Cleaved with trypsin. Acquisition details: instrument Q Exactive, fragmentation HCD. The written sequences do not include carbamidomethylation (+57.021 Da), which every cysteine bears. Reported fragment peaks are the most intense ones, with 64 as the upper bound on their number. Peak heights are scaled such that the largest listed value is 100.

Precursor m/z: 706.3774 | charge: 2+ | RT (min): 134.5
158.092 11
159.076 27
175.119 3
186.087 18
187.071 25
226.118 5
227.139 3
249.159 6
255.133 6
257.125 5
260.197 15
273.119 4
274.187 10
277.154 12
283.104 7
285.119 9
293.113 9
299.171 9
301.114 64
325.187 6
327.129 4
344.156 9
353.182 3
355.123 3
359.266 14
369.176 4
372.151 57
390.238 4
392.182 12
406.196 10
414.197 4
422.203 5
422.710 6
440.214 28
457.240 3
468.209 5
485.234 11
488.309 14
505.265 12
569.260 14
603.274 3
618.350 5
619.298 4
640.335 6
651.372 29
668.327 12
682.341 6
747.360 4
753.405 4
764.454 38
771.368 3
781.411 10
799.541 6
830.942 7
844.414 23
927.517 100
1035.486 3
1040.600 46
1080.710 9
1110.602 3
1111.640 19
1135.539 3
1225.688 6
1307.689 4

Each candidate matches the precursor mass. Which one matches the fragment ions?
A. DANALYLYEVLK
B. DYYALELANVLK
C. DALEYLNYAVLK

A
Count of matched b and y ions: 13 for A, 2 for B and 4 for C.

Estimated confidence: near certain
Labelled peaks: {"158.09": "int AN-28", "159.08": "a2", "186.09": "int AN", "187.07": "b2", "249.16": "int LY-28", "257.13": "int ANA", "260.20": "y2", "273.12": "a3", "277.15": "int LY", "283.10": "b3-18", "293.11": "int YE", "299.17": "int NAL", "301.11": "b3", "344.16": "a4", "355.12": "b4-17", "359.27": "y3", "372.15": "b4", "390.24": "int LYL", "392.18": "int YEV", "406.20": "int LYE", "440.21": "int YLY", "457.24": "a5", "468.21": "b5-17", "485.23": "b5", "488.31": "y4", "505.27": "int LYEV", "569.26": "int YLYE", "651.37": "y5", "764.45": "y6", "927.52": "y7", "1035.49": "b9-18", "1040.60": "y8", "1111.64": "y9", "1135.54": "b10-17", "1225.69": "y10"}